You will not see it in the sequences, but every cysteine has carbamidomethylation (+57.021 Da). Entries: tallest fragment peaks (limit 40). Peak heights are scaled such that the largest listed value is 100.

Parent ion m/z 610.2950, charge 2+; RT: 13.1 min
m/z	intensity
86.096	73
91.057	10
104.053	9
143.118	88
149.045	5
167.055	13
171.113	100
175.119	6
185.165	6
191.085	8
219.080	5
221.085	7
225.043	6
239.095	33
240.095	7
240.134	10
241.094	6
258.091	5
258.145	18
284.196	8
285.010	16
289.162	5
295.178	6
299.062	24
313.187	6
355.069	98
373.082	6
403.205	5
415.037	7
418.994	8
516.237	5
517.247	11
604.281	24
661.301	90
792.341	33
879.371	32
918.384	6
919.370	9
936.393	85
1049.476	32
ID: AVLGSMGSNNNR - 0.99
Elemental formula: C47H82N18O18S
Precursor mass error: -1.7 ppm
Share of listed intensity explained: 71%
Bond coverage: 10 of 11
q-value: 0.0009
Precursor neutral mass: 1218.575 Da
Order taken from the database: A1-V2
Peak annotations: 86.096 = imm(L/I), 104.053 = imm(M), 143.118 = a2, 171.113 = b2, 175.119 = y1, 191.085 = int SM-CO, 219.080 = int SM, 240.134 = int LGS-H2O, 258.145 = int LGS, 284.196 = b3, 289.162 = y2, 403.205 = y3, 516.237 = y10-H2O^2, 517.247 = y4, 604.281 = y5, 661.301 = y6, 792.341 = y7, 879.371 = y8, 918.384 = y9-H2O, 919.370 = y9-NH3, 936.393 = y9, 1049.476 = y10

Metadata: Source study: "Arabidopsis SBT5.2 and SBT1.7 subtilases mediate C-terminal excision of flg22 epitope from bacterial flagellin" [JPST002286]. The study sought Arabidopsis apoplastic proteases that cleave bacterial flagellin at the C-terminus of the flg22 epitope. Proteins secreted into submerged culture medium were separated by native two-dimensional electrophoresis, active gel pieces were found with a fluorescence-quenching substrate and identified by in-gel digestion proteomics. Flagellin digests made with medium from wild-type and subtilase mutant plants were compared, and the leaf apoplast proteome was compared with the submerged culture medium proteome. Recorded for this sample: organism: Arabidopsis thaliana; strain: Columbia; material: native 2D gel piece of submerged culture medium; genotype: wild type; medium: B5 liquid medium with 1% sucrose; extract: in-gel Lys-C/trypsin digest; in-gel activity: negative control spot. Peptides were generated by digestion with trypsin. Mass spectrometer Q Exactive, fragmentation HCD.